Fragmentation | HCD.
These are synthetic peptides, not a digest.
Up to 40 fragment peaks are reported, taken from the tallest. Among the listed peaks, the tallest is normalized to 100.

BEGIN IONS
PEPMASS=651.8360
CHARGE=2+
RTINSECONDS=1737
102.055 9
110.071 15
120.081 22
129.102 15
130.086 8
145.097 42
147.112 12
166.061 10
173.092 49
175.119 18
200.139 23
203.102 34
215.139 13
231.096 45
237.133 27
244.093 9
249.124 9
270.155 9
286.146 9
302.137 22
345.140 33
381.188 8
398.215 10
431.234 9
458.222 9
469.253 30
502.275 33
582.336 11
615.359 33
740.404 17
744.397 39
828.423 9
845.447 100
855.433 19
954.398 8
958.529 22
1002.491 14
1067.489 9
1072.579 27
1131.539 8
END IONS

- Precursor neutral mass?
  1301.657 Da [(m/z − 1.00728) × 2].

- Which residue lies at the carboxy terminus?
  R = arginine.

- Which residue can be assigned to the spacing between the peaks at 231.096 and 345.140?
  Taking the difference yields 114.044, in agreement with asparagine (N), residue mass 114.043.

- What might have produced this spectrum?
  {"TENITEIAQQR": 0.99}

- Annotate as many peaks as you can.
  Imm-E (102.055) | y1 (175.119) | a2 (203.102) | int IT (215.139) | b2 (231.096) | int EN (244.093) | y2-NH3 (286.146) | b3 (345.140) | y3 (431.234) | b4 (458.222) | y4 (502.275) | y5 (615.359) | y6 (744.397) | y7-NH3 (828.423) | y7 (845.447) | y8 (958.529) | y9 (1072.579)

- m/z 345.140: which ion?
  Assignment for m/z 345.140: b3, i.e. the first 3 residues (TEN), charge 1+.

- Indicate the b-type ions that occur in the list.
  b2, b3 and b4.